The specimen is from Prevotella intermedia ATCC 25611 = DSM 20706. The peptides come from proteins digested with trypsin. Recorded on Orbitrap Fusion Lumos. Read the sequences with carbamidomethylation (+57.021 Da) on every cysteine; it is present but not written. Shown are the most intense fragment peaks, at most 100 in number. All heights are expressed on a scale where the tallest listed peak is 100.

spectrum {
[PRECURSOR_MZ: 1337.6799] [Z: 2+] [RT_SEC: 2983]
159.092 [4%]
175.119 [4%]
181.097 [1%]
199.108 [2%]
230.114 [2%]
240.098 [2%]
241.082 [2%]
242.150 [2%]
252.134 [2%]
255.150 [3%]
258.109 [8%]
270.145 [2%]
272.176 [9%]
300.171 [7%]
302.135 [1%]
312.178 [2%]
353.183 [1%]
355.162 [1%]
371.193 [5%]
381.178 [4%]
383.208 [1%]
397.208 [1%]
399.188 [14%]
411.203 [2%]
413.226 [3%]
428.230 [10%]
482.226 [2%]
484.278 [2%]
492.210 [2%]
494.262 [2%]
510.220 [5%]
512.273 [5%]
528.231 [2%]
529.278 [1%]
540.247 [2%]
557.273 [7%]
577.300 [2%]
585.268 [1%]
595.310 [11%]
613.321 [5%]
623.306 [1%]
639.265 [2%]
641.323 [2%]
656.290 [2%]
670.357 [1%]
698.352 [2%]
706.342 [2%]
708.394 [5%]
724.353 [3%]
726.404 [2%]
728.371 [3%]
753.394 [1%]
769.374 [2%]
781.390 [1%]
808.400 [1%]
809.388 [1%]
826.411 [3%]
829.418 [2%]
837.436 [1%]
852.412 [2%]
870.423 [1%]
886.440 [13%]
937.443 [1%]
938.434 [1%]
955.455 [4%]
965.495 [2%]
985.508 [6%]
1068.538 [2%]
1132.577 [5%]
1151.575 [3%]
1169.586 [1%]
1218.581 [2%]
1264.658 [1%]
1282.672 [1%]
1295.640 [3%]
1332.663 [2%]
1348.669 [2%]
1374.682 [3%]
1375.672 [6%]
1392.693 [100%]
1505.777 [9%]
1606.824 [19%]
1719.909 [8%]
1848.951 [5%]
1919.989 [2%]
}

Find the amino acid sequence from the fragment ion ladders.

The precursor ion at m/z 1337.6799 carries charge 2+, so its neutral mass is 2673.345 Da.

y series | from C-terminus | start H2O + H+ (19.018):
y1 175.119: +156.101 = R
y2 312.178: +137.059 = H
y3 413.226: +101.048 = T
y? 728.371: +315.145 = residues left unassigned
y? 829.418: +101.047 = T
y? 886.440: +57.022 = G
y? 985.508: +99.068 = V
y? 1132.577: +147.069 = F
y? 1295.640: +163.063 = Y
y? 1392.693: +97.053 = P
y? 1505.777: +113.084 = L/I
y? 1606.824: +101.047 = T
y? 1719.909: +113.085 = L/I
y? 1848.951: +129.042 = E
y? 1919.989: +71.038 = A
Mass difference, last y ion to MH+: 754.36 = residues left unassigned

b ladder from the N-terminus, baseline proton = 1.007:
b2 300.171: +299.164 = a mass that would fit L/I + W
b3 428.230: +128.059 = Q
b4 557.273: +129.043 = E
b? 826.411: +269.138 = residues left unassigned
b? 955.455: +129.044 = E
b? 1068.538: +113.083 = L/I
b? 1169.586: +101.048 = T
b? 1282.672: +113.086 = L/I

Between the cleavages of b 557.273 and y 1919.989, by the precursor mass: 198.10 = a mass that would fit P + T

Sequence with mass gaps: <gap 299.164>QE<gap 198.10>AELTLPYFVGT<gap 315.145>THR. I and L are not distinguished.

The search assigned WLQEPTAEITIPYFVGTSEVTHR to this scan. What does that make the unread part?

299.164 Da is WL, whose residues add up to 299.163.
198.10 Da is PT, whose residues add up to 198.100.
315.145 Da is SEV, whose residues add up to 315.143.
Peptide mass: 2673.344 Da (calculated).

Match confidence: near certain
Identified fragments: 175.119 is y1, 312.178 is y2, 413.226 is y3, 728.371 is y6, 829.418 is y7, 886.440 is y8, 985.508 is y9, 1132.577 is y10, 1295.640 is y11, 1392.693 is y12, 1505.777 is y13, 753.394 is y13^2+, 1606.824 is y14, 1719.909 is y15, 1848.951 is y16, 1919.989 is y17, 300.171 is b2, 428.230 is b3, 557.273 is b4, 826.411 is b7, 955.455 is b8, 1068.538 is b9, 1169.586 is b10, 1282.672 is b11, 1374.682 is y12-H2O, 1375.672 is y12-NH3, 411.203 is b3-NH3, 540.247 is b4-NH3, 808.400 is b7-H2O, 809.388 is b7-NH3, 937.443 is b8-H2O, 938.434 is b8-NH3, 1151.575 is b10-H2O, 1264.658 is b11-H2O, 272.176 is a2, 529.278 is a4, 181.097 is internal PT-H2O, 199.108 is internal PT, 230.114 is internal QE-CO, 240.098 is internal QE-H2O, 242.150 is internal LQ, 252.134 is internal PTA-H2O, 258.109 is internal QE, 270.145 is internal PTA, 302.135 is internal TAE, 353.183 is internal LQE-H2O, 355.162 is internal QEP, 371.193 is internal LQE, 399.188 is internal EPTA, 512.273 is internal PTAEI, 613.321 is internal PTAEIT, 159.092 is imm. W